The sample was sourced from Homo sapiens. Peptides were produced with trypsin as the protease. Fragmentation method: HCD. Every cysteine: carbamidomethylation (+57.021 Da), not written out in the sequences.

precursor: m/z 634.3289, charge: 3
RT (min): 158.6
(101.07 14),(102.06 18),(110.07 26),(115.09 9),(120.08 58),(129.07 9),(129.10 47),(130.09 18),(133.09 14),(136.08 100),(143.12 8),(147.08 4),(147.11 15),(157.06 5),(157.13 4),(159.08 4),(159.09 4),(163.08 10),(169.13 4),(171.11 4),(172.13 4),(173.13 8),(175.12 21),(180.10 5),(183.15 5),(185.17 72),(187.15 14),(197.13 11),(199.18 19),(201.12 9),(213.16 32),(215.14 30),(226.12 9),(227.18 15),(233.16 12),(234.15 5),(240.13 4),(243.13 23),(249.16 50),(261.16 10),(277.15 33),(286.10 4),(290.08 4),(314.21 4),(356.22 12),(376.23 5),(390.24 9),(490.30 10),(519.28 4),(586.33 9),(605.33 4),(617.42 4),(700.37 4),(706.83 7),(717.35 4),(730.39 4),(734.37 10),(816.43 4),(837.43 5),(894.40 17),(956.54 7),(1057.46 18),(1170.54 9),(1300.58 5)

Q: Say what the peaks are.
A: imm Q (101.07) | imm E (102.06) | y1-H2O (129.10) | y1-NH3 (130.09) | imm Y (136.08) | y1 (147.11) | a2 (185.17) | b2 (213.16) | y2 (234.15) | internal-LLE (356.22) | b3 (376.23) | internal-LYL (390.24) | y4 (490.30) | internal-YLLE (519.28) | y11++ (706.83) | y6-NH3 (717.35) | y6 (734.37) | y7 (894.40) | y8 (1057.46) | y9 (1170.54)

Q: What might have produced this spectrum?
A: VLYLLELYCEDKQSK
Assignment confidence: confident
Close rivals: none in contention

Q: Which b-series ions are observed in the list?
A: b2 and b3.